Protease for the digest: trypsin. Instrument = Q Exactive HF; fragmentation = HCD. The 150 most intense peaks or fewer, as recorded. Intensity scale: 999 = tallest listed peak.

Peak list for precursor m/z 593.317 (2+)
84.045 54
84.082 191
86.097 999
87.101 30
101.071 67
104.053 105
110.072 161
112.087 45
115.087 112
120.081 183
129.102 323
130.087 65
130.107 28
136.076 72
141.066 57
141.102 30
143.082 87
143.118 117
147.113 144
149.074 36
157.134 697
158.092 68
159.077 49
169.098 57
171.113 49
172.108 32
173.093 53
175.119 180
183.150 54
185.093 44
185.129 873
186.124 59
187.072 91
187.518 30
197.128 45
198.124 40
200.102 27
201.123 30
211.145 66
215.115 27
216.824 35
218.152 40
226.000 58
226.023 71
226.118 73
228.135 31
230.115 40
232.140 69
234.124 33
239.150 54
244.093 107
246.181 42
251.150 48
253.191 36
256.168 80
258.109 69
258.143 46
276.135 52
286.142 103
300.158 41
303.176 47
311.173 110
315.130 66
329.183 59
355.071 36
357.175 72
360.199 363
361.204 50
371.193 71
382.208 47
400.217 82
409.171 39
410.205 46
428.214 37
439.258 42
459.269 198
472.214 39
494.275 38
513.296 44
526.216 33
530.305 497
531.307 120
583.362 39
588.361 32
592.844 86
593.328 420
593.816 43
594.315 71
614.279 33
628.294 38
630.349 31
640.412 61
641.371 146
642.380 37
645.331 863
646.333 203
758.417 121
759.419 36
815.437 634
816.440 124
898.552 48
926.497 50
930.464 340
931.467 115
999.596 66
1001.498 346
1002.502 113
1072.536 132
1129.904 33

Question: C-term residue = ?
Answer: The residue is arginine (R).

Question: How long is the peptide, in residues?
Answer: 13 residues in total.

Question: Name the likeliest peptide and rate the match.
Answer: LAADGIDAVGAGR (0.99)

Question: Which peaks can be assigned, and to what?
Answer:
y_1 175.119
y_2 232.140
y_3 303.176
y_4 360.199
y_5 459.269
y_6 530.305
y_7 645.331
y_8 758.417
y_9 815.437
y_10 930.464
y_11 1001.498
y_12 1072.536
b_2 185.129
b_3 256.168
b_4 371.193
b_5 428.214
y_1-17 158.092
y_2-17 215.115
b_5-18 410.205
a_2 157.134
a_5 400.217
int AA-28 115.087
int AA 143.082
int GI-28 143.118
int AD-28 159.077
int GI 171.113
int AD 187.072
int AVG 228.135
int ADG 244.093
int AAD 258.109
int DGI 286.142
int IDA 300.158
int AADG 315.130
int ADGI 357.175
Imm-L/I 86.097
Imm-R-17 112.087
Imm-L/I+i 87.101
y_4+i 361.204
y_6+i 531.307
y_7+i 646.333
y_8+i 759.419
y_9+i 816.440
y_10+i 931.467
y_11+i 1002.502

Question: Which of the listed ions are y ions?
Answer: y1, y2, y3, y4, y5, y6, y7, y8, y9, y10, y11 and y12.